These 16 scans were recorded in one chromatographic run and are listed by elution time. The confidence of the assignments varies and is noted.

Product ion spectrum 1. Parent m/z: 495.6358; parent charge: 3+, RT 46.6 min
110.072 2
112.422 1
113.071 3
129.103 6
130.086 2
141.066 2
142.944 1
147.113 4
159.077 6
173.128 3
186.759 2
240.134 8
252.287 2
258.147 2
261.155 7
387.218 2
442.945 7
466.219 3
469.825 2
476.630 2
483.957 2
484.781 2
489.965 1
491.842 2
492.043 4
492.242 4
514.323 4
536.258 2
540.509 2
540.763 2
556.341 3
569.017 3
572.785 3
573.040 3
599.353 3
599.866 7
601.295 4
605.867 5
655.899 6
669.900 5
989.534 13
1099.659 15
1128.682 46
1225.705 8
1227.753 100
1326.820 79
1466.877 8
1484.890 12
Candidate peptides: {"GTVVTGRVERGIIK": "90%"}
Modified residues: none | Mass error: +1.4 ppm | Share of listed intensity explained: 72%
Assigned peaks:
1227.753  y11
1326.820  y12
1128.682  y10
1484.890  prec
1225.705  b12
240.134  b3-18
442.945  y12(3+)
159.077  b2
129.103  y1-18
669.900  b13(2+)
605.867  y11-17(2+)
147.113  y1
514.323  y9(2+)
130.086  y1-17
476.630  y13(3+)
141.066  b2-18
258.147  b3
489.965  prec-17(3+)

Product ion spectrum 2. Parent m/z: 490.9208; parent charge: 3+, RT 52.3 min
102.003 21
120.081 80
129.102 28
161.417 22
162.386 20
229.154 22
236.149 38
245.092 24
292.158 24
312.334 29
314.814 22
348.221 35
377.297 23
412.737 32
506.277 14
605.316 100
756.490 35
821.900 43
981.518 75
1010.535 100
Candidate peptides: {"FNAQADEPRPGLR": "90%"}
Modified residues: none | Mass error: +2.1 ppm | Share of listed intensity explained: 47%
Assigned peaks:
1010.535  y9
605.316  y11(2+)
120.081  imm. F
348.221  y6(2+)
412.737  y7(2+)
245.092  b2-17

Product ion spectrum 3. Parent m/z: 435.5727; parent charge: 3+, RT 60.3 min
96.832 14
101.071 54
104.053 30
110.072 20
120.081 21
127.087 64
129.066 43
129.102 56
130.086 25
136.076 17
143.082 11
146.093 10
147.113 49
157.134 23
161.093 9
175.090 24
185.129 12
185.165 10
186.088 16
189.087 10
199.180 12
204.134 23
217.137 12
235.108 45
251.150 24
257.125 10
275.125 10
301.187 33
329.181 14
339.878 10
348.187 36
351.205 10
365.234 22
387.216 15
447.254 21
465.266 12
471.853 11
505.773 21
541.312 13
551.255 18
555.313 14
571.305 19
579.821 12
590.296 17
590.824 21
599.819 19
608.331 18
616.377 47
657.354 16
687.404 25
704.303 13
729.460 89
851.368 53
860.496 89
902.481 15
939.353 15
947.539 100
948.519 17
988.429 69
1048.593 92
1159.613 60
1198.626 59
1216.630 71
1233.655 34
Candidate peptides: {"AGQTSMIARLEK": "99%"}
Modified residues: none | Mass error: +3.4 ppm | Share of listed intensity explained: 53%
Assigned peaks:
947.539  y8
1048.593  y9
729.460  y6
860.496  y7
1216.630  y11-17
1159.613  y10-17
129.102  y1-18
101.071  a2
147.113  y1
616.377  y5
129.066  b2
1233.655  y11
104.053  imm. M
130.086  y1-17
157.134  IA-28 internal
365.234  y6(2+)
608.331  y11-18(2+)
186.088  GQ internal
579.821  y10-18(2+)
465.266  y8-18(2+)
185.129  IA internal
189.087  TS internal
257.125  b3
161.093  TS-28 internal

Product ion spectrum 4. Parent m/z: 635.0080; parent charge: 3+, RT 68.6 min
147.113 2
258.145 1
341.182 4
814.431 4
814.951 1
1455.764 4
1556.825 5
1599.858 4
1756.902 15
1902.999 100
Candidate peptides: {"LRITEAVC[+57.0215]RGAVETAEK": "90%"}
Modified residues: carbamidomethylation on C8 | Mass error: +1.5 ppm | Share of listed intensity explained: 94%
Assigned peaks:
1902.999  prec
1756.902  b16
1556.825  b14
1455.764  b13
814.431  b15(2+)
147.113  y1
258.145  y2-18

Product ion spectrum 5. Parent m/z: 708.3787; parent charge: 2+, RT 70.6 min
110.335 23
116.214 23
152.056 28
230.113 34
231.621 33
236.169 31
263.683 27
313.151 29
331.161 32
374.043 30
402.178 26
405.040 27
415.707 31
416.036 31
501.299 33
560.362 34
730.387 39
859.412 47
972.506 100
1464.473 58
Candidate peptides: {"TQTILEAQGEVAR": "90%"}
Modified residues: none | Mass error: +0.9 ppm | Share of listed intensity explained: 39%
Assigned peaks:
972.506  y9
859.412  y8
730.387  y7
230.113  b2
331.161  b3
313.151  b3-18

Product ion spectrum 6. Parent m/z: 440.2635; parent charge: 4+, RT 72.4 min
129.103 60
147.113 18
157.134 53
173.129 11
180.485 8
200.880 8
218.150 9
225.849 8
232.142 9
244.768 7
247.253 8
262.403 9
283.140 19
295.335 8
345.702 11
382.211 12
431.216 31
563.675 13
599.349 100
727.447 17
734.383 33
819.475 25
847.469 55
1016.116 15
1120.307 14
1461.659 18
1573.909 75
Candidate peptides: {"AIERTFSIIKPNAVAK": "90%"}
Modified residues: none | Mass error: +2.8 ppm | Share of listed intensity explained: 56%
Assigned peaks:
599.349  y6
1573.909  y14
129.103  y1-18
157.134  a2
283.140  PNA internal
147.113  y1
727.447  y7
382.211  PNAV internal
218.150  y2

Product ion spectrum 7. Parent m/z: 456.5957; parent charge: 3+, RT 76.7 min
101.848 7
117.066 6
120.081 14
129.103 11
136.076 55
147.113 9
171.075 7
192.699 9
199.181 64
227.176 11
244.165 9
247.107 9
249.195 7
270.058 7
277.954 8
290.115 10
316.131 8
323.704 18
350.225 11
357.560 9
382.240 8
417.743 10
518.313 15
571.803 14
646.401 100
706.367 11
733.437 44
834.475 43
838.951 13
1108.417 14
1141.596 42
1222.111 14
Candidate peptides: {"LIGSYTSPFVRK": "90%"}
Modified residues: none | Mass error: +3.2 ppm | Share of listed intensity explained: 68%
Assigned peaks:
646.401  y5
199.181  a2
136.076  imm. Y
733.437  y6
834.475  y7
1141.596  y10
323.704  y5(2+)
120.081  imm. F
227.176  b2
129.103  y1-18
417.743  y7(2+)
147.113  y1

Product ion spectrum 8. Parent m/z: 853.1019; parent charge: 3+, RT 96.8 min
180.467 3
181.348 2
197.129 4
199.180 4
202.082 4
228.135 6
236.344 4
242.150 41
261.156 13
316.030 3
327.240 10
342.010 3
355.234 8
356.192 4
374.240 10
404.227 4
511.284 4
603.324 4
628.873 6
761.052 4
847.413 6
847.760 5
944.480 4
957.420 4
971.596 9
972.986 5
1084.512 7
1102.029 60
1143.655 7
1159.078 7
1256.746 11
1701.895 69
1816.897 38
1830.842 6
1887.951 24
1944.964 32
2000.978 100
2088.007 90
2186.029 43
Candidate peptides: {"AGLINSGGADGGDTDLGDAVRTAVINK": "90%"}
Modified residues: none | Mass error: +2.3 ppm | Share of listed intensity explained: 61%
Assigned peaks:
1701.895  y17
1102.029  y23(2+)
2186.029  y23-17
242.150  b3
1816.897  y18
1944.964  y20
1887.951  y19
261.156  y2
1256.746  y12
374.240  y3
327.240  a4
971.596  y9
355.234  b4
1143.655  y11
847.413  prec-17(3+)
628.873  y12(2+)
228.135  IN internal
972.986  y20(2+)
202.082  NS internal
944.480  y19(2+)

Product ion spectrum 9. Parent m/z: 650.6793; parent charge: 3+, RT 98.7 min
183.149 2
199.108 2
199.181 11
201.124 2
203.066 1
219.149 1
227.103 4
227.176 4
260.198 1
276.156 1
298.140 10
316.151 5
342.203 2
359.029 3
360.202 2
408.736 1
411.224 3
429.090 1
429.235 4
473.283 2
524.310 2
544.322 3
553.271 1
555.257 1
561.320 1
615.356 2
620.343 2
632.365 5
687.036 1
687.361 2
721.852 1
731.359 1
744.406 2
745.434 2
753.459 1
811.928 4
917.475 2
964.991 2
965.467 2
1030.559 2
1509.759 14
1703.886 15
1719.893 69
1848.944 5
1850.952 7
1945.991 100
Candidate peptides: {"VFATRAEAEETLAALTEK": "90%"}
Modified residues: none | Mass error: +2.8 ppm | Share of listed intensity explained: 11%
Assigned peaks:
1703.886  y16
1850.952  y17
632.365  y6
917.475  y17-17(2+)
745.434  y7
561.320  y5
219.149  a2
276.156  y2
Apparently also in the isolation window: LIDSIIPEPLGGAHRNPEAMAASLK [z=4] - b2 227.176, y2 260.198, b3 342.203, b4 429.235, y6 620.343, y15 1509.759, y17 1719.893, y18 1848.944, y19 1945.991

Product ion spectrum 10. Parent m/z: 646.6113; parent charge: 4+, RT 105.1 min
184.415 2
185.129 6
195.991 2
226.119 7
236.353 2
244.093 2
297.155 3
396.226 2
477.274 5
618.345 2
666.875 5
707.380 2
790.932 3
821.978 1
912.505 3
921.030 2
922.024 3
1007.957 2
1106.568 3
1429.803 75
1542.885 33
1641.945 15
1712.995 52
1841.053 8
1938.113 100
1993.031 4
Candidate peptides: {"ALADAGFPQAVIPPHERPFIPALR": "90%"}
Modified residues: none | Mass error: +1.5 ppm | Share of listed intensity explained: 93%
Assigned peaks:
1938.113  y17
1429.803  y12
1712.995  y15
1542.885  y13
1641.945  y14
1841.053  y16
226.119  PQ internal
185.129  b2
666.875  y11(2+)
477.274  y12(3+)
297.155  PQA internal
912.505  y16-17(2+)
618.345  y10(2+)
244.093  DAG internal
921.030  y16(2+)
396.226  PQAV internal

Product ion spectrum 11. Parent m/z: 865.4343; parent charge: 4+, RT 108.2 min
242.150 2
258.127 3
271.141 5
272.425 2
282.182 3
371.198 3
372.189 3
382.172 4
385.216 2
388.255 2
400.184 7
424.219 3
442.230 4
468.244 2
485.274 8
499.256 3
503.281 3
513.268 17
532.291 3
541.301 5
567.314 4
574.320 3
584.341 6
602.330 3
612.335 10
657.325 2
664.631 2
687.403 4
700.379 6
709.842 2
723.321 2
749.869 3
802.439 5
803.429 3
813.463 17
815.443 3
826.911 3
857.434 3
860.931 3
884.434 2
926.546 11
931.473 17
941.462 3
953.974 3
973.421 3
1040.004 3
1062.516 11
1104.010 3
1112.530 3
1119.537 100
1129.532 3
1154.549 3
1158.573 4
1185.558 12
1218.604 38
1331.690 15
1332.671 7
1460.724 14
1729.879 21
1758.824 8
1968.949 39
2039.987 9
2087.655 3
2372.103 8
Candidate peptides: {"AANKFPAIIYGGSEAPIAIELDHDQVM[+15.9949]NMQAK": "50%", "AANKFPAIIYGGSEAPIAIELDHDQVMNM[+15.9949]QAK": "40%"}
The site of the modification is ambiguous.
Assigned peaks for the first candidate:
1119.537  y20-18(2+)
1968.949  y17
813.463  b8
1185.558  y22(2+)
926.546  b9
2039.987  y18
1758.824  y15
700.379  b7
602.330  b12(2+)
282.182  PAI internal
532.291  b5
860.931  prec-18(4+)
385.216  b4
Apparently also in the isolation window: AAGAELVGMEDLADQIK [z=2] - b4 271.141, y3 388.255, b5 400.184, y4 503.281, b6 513.268, y5 574.320, b7 612.335, y6 687.403, y8 931.473, y9 1062.516, y11 1218.604, y12 1331.690, y13 1460.724

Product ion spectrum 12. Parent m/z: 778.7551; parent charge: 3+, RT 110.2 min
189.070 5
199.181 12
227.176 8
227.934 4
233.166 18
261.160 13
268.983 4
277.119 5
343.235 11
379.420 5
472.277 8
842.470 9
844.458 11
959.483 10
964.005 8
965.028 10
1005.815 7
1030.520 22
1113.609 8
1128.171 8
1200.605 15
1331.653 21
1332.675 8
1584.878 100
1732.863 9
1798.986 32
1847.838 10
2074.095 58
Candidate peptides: {"FLFENVPVGTRVQFIDEPVK": "90%"}
Modified residues: none | Mass error: +0.6 ppm | Share of listed intensity explained: 51%
Assigned peaks:
1584.878  y14
2074.095  y18
233.166  a2
261.160  b2
343.235  y3
842.470  y15(2+)
472.277  y4
277.119  FE internal

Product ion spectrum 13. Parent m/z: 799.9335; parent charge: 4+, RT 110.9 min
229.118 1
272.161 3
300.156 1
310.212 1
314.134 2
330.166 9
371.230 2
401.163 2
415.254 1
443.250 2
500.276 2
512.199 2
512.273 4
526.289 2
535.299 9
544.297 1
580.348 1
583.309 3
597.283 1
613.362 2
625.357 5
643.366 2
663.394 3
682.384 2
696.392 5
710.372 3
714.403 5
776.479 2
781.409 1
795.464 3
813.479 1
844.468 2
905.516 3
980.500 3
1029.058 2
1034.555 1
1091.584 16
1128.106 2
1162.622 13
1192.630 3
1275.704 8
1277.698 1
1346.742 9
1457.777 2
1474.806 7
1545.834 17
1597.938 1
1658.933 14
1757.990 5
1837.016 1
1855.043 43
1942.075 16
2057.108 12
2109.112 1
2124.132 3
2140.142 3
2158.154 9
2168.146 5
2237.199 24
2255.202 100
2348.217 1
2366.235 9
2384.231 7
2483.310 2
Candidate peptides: {"TDLITVAVEPTDSPVIAQALAGEEIKPGPHK": "50%", "TDLITVAVEPTDSPVIAQALAGEELKPGPHK": "50%"}
The I/L forms fit the peaks equally well.
Assigned peaks for the first candidate:
2255.202  y22
1855.043  y18
2237.199  y22-18
1545.834  y15
1942.075  y19
1091.584  y10
1658.933  y16
1162.622  y11
2057.108  y20
1346.742  y13
2158.154  y21
2366.235  y23-18
330.166  b3
535.299  y5
1275.704  y12
1474.806  y14
2384.231  y23
696.392  b7-18
714.403  b7
1757.990  y17
625.357  b6-18
663.394  y6
272.161  TVA internal
905.516  y8
1192.630  y23(2+)
795.464  b8-18
2140.142  y21-18
1029.058  y20(2+)
526.289  b5-18
2483.310  y24
643.366  b6
443.250  b4
314.134  PTD internal
1457.777  y14-17
776.479  y7
371.230  EIK internal
1128.106  y22(2+)
813.479  b8
1034.555  y9
544.297  b5
580.348  PVIAQA internal
310.212  PVI internal
229.118  DL internal
300.156  AVE internal
415.254  a4

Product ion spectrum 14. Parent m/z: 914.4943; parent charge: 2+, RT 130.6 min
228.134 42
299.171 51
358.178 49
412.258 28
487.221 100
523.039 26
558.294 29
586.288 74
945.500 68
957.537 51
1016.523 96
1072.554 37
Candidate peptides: {"[-17.0265]-QFVEVIIAPSATEEALK": "90%"}
Modified residues: cyclisation to pyroglutamate on the N-terminus | Mass error: +4.1 ppm | Share of listed intensity explained: 64%
Assigned peaks:
487.221  b4
1016.523  y10
586.288  b5
945.500  y9
358.178  b3
558.294  a5

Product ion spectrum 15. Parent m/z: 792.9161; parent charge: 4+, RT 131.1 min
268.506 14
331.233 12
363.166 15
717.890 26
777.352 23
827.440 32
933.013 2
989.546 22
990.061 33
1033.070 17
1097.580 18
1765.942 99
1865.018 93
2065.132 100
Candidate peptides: {"QYAPMSVAQQSLVLFAAERGYLADVELAK": "90%"}
Modified residues: none | Mass error: +0.9 ppm | Share of listed intensity explained: 81%
Assigned peaks:
2065.132  y19
1765.942  y16
1865.018  y17
717.890  y13(2+)
777.352  b7
989.546  y18(2+)
1033.070  y19(2+)
363.166  b3
331.233  y3
933.013  y17(2+)

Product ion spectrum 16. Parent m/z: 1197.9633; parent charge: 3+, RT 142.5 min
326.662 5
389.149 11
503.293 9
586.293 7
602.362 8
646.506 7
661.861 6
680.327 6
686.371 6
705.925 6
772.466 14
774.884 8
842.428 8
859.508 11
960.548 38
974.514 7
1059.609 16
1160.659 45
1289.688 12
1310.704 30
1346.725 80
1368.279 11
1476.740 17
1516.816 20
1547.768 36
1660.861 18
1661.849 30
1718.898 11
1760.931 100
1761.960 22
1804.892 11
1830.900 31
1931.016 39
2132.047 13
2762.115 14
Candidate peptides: {"LADSDALRVGDYTVAIGNPFGLGETVTSGIVSALGR": "90%"}
Modified residues: none | Mass error: +2.8 ppm | Share of listed intensity explained: 61%
Assigned peaks:
1760.931  y18
1346.725  y14
1160.659  y12
960.548  y10
1547.768  b15
1516.816  y16
1660.861  b16
1476.740  b14
1059.609  y11
772.466  y8
1289.688  y13
859.508  y9
503.293  y5
842.428  b8
602.362  y6
680.327  b13-18(2+)

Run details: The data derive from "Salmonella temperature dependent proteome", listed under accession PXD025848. The sample analysed here came from Salmonella enterica subsp. enterica serovar Typhimurium str. 14028S. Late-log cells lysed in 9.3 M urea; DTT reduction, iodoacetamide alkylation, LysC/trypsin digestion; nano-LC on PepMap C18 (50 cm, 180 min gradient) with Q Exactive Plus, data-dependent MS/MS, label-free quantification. The protein sample was treated with trypsin for digestion.